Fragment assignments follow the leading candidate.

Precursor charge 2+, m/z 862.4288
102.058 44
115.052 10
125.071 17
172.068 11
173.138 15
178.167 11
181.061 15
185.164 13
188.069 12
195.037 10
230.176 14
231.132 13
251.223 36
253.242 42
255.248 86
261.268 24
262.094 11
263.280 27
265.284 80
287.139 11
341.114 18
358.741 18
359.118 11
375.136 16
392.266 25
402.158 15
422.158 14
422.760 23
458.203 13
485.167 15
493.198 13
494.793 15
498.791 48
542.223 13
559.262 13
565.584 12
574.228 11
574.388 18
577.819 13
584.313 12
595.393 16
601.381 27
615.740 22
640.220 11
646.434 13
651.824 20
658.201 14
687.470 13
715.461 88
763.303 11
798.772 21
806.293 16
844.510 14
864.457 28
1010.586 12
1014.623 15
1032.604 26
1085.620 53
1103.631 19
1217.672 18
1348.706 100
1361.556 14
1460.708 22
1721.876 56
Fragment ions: b4 715.461 | b5 844.510 | b7 1032.604 | b8 1103.631 | b9 1217.672 | b10 1348.706 | y1-H2O 115.052 | y3-NH3 359.118 | b8-H2O 1085.620 | b11-NH3 1460.708 | a3 574.388 | a4 687.470 | internal NME 375.136
Putative peptide: [TMTpro]-SPLIESTANMENN (firm, 98%)
PTMs: a TMTpro tag on the N-terminus; Intensity explained: 27%; Bond coverage: 6 of 12; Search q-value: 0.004; Peptide ends: one end was not made by the enzyme; Stretches of unproven order: S1-I4, S6-T7, E11-N13

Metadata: The material is from Cricetulus griseus. Recorded for this sample: run type: fraction series; strain: CHO-K1 GS; material: cells; extract: tryptic peptides, high pH reversed-phase fraction; fraction: fraction 1. Protease for the digest: trypsin. The spectra were recorded on timsTOF Pro.